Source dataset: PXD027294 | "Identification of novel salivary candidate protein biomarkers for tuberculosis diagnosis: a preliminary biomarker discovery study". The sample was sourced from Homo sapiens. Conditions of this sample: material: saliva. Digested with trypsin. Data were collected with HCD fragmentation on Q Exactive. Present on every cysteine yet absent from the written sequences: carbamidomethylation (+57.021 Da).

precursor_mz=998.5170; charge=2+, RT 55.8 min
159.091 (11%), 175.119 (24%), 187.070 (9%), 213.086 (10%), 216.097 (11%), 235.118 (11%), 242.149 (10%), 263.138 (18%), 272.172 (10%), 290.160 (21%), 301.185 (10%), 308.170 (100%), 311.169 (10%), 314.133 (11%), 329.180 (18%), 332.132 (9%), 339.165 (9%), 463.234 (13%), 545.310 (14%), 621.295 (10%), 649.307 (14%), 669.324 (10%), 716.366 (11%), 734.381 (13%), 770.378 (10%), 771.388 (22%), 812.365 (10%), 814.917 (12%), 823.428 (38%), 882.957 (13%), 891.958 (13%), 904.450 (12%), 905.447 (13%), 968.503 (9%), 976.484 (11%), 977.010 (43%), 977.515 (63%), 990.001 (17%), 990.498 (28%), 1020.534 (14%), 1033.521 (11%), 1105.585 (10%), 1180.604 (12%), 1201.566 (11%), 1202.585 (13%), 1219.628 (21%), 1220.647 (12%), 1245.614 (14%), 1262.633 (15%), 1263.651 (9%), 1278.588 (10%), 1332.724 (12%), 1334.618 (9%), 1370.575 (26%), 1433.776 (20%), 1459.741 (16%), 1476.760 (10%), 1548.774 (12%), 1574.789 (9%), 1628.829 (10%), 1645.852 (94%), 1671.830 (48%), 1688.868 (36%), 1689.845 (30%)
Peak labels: 175.119 = y1+ +R, 1020.534 = y8+, 1262.633 = y10+ +NQ, 1476.760 = y12+ +TL, 1688.868 = y14+ +PD, 308.170 = b3+ +LGH, 621.295 = b6+ +PDT, 734.381 = b7+ +L, 976.484 = b9+ +NQ, 1033.521 = b10+ +G, 1245.614 = y10-NH3+, 1459.741 = y12-NH3+, 1574.789 = y13-NH3+, 1671.830 = y14-NH3+, 904.450 = y15-H2O++, 290.160 = b3-H2O+, 716.366 = b7-H2O+, 990.001 = prec-NH3++, 311.169 = internal TLN-H2O, 314.133 = internal PDT, 329.180 = internal TLN, 990.498 = prec-NH3++ 13C
Peptide: LGHPDTLNQGEFK[Carbamyl]ELVR
Match probability: 35%
Not ruled out: none of these, probability 65%
Measured neutral mass: 1995.019 Da